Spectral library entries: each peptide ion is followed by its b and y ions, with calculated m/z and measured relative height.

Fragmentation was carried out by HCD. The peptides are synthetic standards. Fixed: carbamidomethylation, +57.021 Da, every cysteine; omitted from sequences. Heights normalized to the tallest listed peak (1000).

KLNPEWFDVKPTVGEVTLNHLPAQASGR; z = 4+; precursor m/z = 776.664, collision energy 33
175.119;83 <y1>
232.140;18 <y2>
242.186;37 <b2>
319.172;30 <y3>
343.683;27 <y7²⁺>
356.229;91 <b3>
390.210;44 <y4>
400.225;9 <y8²⁺>
468.754;17 <y9²⁺>
518.268;35 <y5>
525.776;15 <y10²⁺>
582.318;48 <y11²⁺>
582.325;48 <b5>
589.305;58 <y6>
616.331;10 <y18³⁺>
632.841;18 <y12²⁺>
682.376;21 <y13²⁺>
685.370;22 <b18³⁺>
686.358;1000 <y7>
723.384;15 <b19³⁺>
728.385;11 <b12²⁺>
768.404;58 <b6>
775.408;26 <y15²⁺>
777.919;32 <b13²⁺>
779.417;15 <y22³⁺>
799.442;116 <y8>
806.430;10 <b14²⁺>
824.942;26 <y16²⁺>
841.443;9 <y23³⁺>
870.951;11 <b15²⁺>
875.466;20 <y17²⁺>
905.482;11 <b24³⁺>
915.472;51 <b7>
920.486;14 <b16²⁺>
923.992;58 <y18²⁺>
936.501;67 <y9>
971.009;11 <b17²⁺>
1030.499;79 <b8>
1050.544;61 <y10>
1084.573;12 <b19²⁺>
1129.568;45 <b9>
1163.628;29 <y11>
1257.663;17 <b10>

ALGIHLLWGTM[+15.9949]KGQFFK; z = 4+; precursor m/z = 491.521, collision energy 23
147.113;13 <y1>
185.128;89 <b2>
242.150;5 <b3>
294.181;7 <y2>
415.874;7 <y10³⁺>
441.250;3 <y3>
451.234;6 <y7²⁺>
501.758;6 <y8²⁺>
530.268;39 <y9²⁺>
536.950;101 <y13³⁺>
574.645;22 <y14³⁺>
593.652;1000 <y15³⁺>
605.377;8 <b6>
623.308;65 <y10²⁺>
626.330;17 <y5>
631.347;201 <y16³⁺>
679.850;37 <y11²⁺>
718.461;10 <b7>
736.392;51 <y12²⁺>
754.425;3 <y6>
804.921;23 <y13²⁺>

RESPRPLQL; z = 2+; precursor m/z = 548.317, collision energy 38
132.102;206 <y1>
235.622;13 <b4²⁺>
260.160;426 <y2>
286.151;408 <b2>
313.672;521 <b5²⁺>
362.198;70 <b6²⁺>
373.183;682 <b3>
373.245;55 <y3>
418.741;384 <b7²⁺>
470.236;103 <b4>
470.297;395 <y4>
482.770;515 <b8²⁺>
626.337;213 <b5>
723.451;543 <y6>
810.483;1000 <y7>
836.474;70 <b7>
939.526;691 <y8>

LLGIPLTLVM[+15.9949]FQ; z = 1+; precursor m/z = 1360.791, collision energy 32
227.175;572 <b2>
284.197;1000 <b3>
294.145;610 <y2>
397.281;987 <b4>
441.180;752 <y3>
494.334;288 <b5>
540.249;384 <y4>
708.465;875 <b7>
821.549;231 <b8>
964.517;911 <y8>

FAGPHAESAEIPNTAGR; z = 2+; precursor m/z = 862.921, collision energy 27
175.119;65 <y1>
232.140;70 <y2>
276.134;46 <b3>
303.178;60 <y3>
404.225;60 <y4>
510.246;260 <b5>
581.283;403 <b6>
615.321;1000 <y6>
676.831;185 <y13²⁺>
710.326;316 <b7>
725.358;411 <y14²⁺>
728.405;238 <y7>
753.868;715 <y15²⁺>
789.387;194 <y16²⁺>
797.358;100 <b8>
857.448;168 <y8>
868.395;107 <b9>
928.485;203 <y9>
997.437;356 <b10>
1015.517;576 <y10>
1110.521;448 <b11>
1144.559;697 <y11>
1215.596;621 <y12>
1352.655;105 <y13>

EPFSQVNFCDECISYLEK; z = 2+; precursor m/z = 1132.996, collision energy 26
147.113;103 <y1>
276.155;287 <y2>
374.171;40 <b3>
389.239;522 <y3>
461.203;37 <b4>
552.303;296 <y4>
589.262;162 <b5>
639.335;847 <y5>
688.330;344 <b6>
752.419;133 <y6>
802.373;104 <b7>
902.898;115 <y14²⁺>
912.450;267 <y7>
946.414;212 <y15²⁺>
949.441;138 <b8>
1019.948;171 <y16²⁺>
1041.492;240 <y8>
1068.474;200 <y17²⁺>
1156.519;368 <y9>
1224.499;29 <b10>
1316.550;891 <y10>
1463.618;442 <y11>
1513.572;29 <b12>
1577.661;1000 <y12>
1676.729;268 <y13>

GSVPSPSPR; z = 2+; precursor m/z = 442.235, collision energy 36
145.061;22 <b2>
175.119;22 <y1>
228.632;119 <y4²⁺>
244.129;2 <b3>
272.172;54 <y2>
320.674;98 <y6²⁺>
341.182;7 <b4>
359.204;42 <y3>
456.257;648 <y4>
543.289;316 <y5>
640.341;1000 <y6>
739.410;9 <y7>

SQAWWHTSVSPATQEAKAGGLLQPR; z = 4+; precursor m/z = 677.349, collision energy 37
175.119;125 <y1>
216.098;825 <b2>
272.172;312 <y2>
287.135;241 <b3>
400.230;107 <y3>
470.290;130 <y9²⁺>
473.214;24 <b4>
505.809;67 <y10²⁺>
512.955;35 <y15³⁺>
513.314;142 <y4>
570.330;24 <y11²⁺>
626.398;36 <y5>
634.359;47 <y12²⁺>
684.883;176 <y13²⁺>
720.402;83 <y14²⁺>
740.441;713 <y7>
768.928;378 <y15²⁺>
811.478;1000 <y8>
905.495;80 <y18²⁺>
939.573;358 <y9>
956.018;149 <y19²⁺>
984.432;43 <b8>
1010.611;335 <y10>
1024.548;83 <y20²⁺>
1139.653;211 <y11>
1267.712;105 <y12>
1368.759;49 <y13>
1439.797;26 <y14>
1536.849;62 <y15>

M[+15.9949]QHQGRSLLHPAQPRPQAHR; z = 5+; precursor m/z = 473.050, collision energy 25
175.119;63 <y1>
276.101;26 <b2>
386.548;1000 <y10³⁺>
402.205;88 <b10³⁺>
431.244;193 <y7²⁺>
458.235;84 <b12³⁺>
477.732;56 <b8²⁺>
495.273;220 <y8²⁺>
500.921;41 <b13³⁺>
530.792;178 <y9²⁺>
534.274;171 <b9²⁺>
579.318;341 <y10²⁺>
602.804;285 <b10²⁺>
608.326;31 <y5>
684.022;39 <b18³⁺>
1067.542;49 <b9>

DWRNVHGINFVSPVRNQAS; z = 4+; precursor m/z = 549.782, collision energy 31
106.050;134 <y1>
177.087;31 <y2>
386.209;150 <y7²⁺>
404.696;53 <b6²⁺>
429.725;25 <y8²⁺>
433.207;168 <b7²⁺>
458.215;5 <b3>
475.906;114 <b12³⁺>
489.749;177 <b8²⁺>
508.257;4 <b13³⁺>
541.279;24 <b14³⁺>
546.770;998 <b9²⁺>
572.258;9 <b4>
575.290;55 <y5>
593.313;14 <b15³⁺>
620.305;1000 <b10²⁺>
631.327;25 <b16³⁺>
632.338;9 <y17³⁺>
666.357;68 <y12²⁺>
669.839;132 <b11²⁺>
671.326;52 <b5>
674.013;112 <b17³⁺>
674.358;203 <y6>
697.693;24 <b18³⁺>
713.355;57 <b12²⁺>
771.411;288 <y7>
808.385;56 <b6>
858.443;257 <y8>
865.406;16 <b7>
978.490;15 <b8>
1092.533;8 <b9>